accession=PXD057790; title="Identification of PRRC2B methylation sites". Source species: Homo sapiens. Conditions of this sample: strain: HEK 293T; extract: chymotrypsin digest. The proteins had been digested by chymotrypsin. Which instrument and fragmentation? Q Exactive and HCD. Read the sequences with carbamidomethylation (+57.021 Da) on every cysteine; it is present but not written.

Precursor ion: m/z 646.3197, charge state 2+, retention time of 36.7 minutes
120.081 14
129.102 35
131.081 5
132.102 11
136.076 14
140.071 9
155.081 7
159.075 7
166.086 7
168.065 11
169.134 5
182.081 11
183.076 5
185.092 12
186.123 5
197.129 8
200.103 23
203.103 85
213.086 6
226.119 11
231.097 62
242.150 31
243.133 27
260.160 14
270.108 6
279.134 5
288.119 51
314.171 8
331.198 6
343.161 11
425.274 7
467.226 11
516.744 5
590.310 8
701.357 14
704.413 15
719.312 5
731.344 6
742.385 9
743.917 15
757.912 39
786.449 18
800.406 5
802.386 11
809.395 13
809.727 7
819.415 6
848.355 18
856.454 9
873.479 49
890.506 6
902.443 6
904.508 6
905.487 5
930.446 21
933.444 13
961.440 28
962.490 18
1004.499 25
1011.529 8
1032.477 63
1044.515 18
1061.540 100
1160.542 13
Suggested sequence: TEGMSGREIAQL
Assignment confidence: 99%
Mods: none | Precursor error: +0.8 ppm | Intensity explained: 60% | Bond coverage: 9 of 11 | Stretches of unproven order: T1-E2, G6-R7
Fragment matches: 1061.540: y10, 203.103: a2, 1032.477: b10, 231.097: b2, 288.119: b3, 873.479: y8, 242.150: y2-H2O, 961.440: b9, 243.133: y2-NH3, 200.103: internal-AQ, 848.355: b8, 1044.515: y10-NH3, 786.449: y7, 260.160: y2, 933.444: a9, 1160.542: b11, 132.102: y1, 856.454: y8-NH3, 314.171: y3-NH3, 213.086: b2-H2O, 331.198: y3, 270.108: b3-H2O, 719.312: b7, 516.744: b10++